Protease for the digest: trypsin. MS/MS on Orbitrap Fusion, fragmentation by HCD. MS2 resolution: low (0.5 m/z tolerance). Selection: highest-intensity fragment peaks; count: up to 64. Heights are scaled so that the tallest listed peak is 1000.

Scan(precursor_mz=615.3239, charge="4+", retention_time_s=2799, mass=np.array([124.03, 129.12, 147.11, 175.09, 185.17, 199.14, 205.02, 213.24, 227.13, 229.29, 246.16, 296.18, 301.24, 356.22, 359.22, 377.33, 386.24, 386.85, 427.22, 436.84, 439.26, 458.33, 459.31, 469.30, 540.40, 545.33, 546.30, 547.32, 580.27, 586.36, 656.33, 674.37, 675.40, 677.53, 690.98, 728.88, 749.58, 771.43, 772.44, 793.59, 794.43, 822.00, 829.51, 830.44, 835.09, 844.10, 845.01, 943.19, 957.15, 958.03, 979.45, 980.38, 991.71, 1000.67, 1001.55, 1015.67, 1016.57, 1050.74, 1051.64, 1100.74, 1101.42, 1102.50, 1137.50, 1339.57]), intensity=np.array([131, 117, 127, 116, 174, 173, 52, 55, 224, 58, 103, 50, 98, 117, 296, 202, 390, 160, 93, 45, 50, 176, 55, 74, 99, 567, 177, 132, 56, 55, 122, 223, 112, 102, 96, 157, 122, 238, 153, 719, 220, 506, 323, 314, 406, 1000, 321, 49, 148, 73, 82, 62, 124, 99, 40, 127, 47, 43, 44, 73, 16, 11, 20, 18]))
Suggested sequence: VVRTEDEMGLRVAETPESVIAR as its M+1 isotope
ID confidence: good
Mods: none; Monoisotopic mass: 2456.2693 Da; Share of listed intensity explained: 60%; Backbone bonds with an ion: 13 of 21; Order not shown by the fragments: R3-E7, G9-R11, V12-A13
What each peak is: 844.10 -> b15++; 793.59 -> b14++; 545.33 -> y5+; 835.09 -> b15-H2O++; 386.24 -> y7++; 829.51 -> b7+; 359.22 -> y3+; 771.43 -> y7+; 674.37 -> y6+; 546.30 -> y5+ isotope; 458.33 -> y4+; 199.14 -> b2+; 728.88 -> b13++; 772.44 -> y7+ isotope; 957.15 -> b17++; 124.03 -> y2++; 991.71 -> b18-H2O++; 749.58 -> y14++; 656.33 -> y6-H2O+; 175.09 -> y1+; 675.40 -> y6+ isotope; 246.16 -> y2+; 1000.67 -> b18++; 459.31 -> y4+ isotope; 586.36 -> y11++; 439.26 -> b4-NH3+; 436.84 -> y8++